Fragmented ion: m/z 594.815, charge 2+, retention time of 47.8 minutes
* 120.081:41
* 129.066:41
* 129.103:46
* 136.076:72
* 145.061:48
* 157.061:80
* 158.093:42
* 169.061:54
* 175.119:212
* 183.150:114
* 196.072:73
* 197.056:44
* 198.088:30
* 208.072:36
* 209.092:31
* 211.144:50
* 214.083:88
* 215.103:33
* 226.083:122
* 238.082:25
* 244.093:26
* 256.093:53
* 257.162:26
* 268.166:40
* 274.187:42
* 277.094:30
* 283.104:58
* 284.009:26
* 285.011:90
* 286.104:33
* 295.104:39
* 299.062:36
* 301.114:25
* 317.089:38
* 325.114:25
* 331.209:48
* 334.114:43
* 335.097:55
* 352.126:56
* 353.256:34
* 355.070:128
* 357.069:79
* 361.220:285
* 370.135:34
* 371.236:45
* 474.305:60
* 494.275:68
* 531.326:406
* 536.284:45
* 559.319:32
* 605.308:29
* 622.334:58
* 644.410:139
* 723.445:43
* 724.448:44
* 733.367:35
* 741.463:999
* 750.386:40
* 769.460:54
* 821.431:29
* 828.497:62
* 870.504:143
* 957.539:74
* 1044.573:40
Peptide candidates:
1. [+42.0106]-GSSSSPLGISVR (near certain, 99%)
Mods: acetylation on the N-terminus | Elemental formula: C49H85N15O19 | Calculated monoisotopic mass: 1187.6146 Da | Matched intensity: 52% | Bond coverage: 8 of 11 | Protein match: Cerebellin-4 (CBLN4, Q9NTU7) | Neutral mass: 1187.615 Da
Assignments: 158.093 y1-NH3 | 169.061 b2-H2O | 175.119 y1 | 183.150 int. PL-CO | 211.144 int. PL | 256.093 b3-H2O | 257.162 y2-NH3 | 268.166 int. PLG | 274.187 y2 | 361.220 y3 | 371.236 y7++ | 474.305 y4 | 531.326 y5 | 644.410 y6 | 741.463 y7 | 828.497 y8

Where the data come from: The sample material stems from Homo sapiens. Digest: trypsin. Spectra were acquired by HCD fragmentation.